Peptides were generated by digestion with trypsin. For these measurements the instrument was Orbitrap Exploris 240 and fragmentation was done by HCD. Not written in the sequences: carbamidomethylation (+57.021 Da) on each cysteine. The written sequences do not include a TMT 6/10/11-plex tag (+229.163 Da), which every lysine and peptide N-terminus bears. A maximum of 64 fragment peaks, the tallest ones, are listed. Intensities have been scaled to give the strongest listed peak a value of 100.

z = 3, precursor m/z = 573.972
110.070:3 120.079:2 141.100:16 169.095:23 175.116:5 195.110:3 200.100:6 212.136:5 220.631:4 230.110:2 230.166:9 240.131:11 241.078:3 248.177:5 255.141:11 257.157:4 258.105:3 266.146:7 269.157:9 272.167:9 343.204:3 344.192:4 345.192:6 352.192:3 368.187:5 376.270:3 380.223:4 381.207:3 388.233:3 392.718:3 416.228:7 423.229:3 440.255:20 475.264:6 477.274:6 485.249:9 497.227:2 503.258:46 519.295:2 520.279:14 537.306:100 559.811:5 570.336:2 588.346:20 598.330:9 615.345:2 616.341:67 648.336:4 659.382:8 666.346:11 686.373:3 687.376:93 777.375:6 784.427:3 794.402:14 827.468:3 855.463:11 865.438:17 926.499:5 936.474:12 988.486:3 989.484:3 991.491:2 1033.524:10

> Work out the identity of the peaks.
y5 (537.306), b5 (687.376), b4 (616.341), b3 (503.258), AP internal (169.095), a4 (588.346), y4 (440.255), y8 (865.438), AP-CO internal (141.100), y7 (794.402), y5-NH3 (520.279), y9 (936.474), y2-NH3 (255.141), APA internal (240.131), b7 (855.463), y6 (666.346), y10 (1033.524), intact tag (230.166), b3-H2O (485.249), b4-H2O (598.330), y2 (272.167), y5²⁺ (269.157), a5 (659.382), b2 (416.228), PPA internal (266.146), a3 (475.264), b1 (345.192), AQ internal (200.100), y7-NH3 (777.375), y1 (175.116), PAAQ internal (368.187), b8 (926.499), y6-H2O (648.336), y4²⁺ (220.631), b6 (784.427), QE internal (258.105), y3 (343.204), PP internal (195.110), a2 (388.233), y4-NH3 (423.229), a7 (827.468), PAAQE internal (497.227), QE-CO internal (230.110)

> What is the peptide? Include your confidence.
DASLAPAAQEPPAPR - 0.99

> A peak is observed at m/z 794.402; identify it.
m/z 794.402: y7, the last 7 residues (QEPPAPR), charge 1+.

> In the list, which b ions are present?
b1, b2, b3, b4, b5, b6, b7 and b8.

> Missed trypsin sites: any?
No.

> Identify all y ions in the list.
y1, y2, y3, y4, y5, y6, y7, y8, y9 and y10.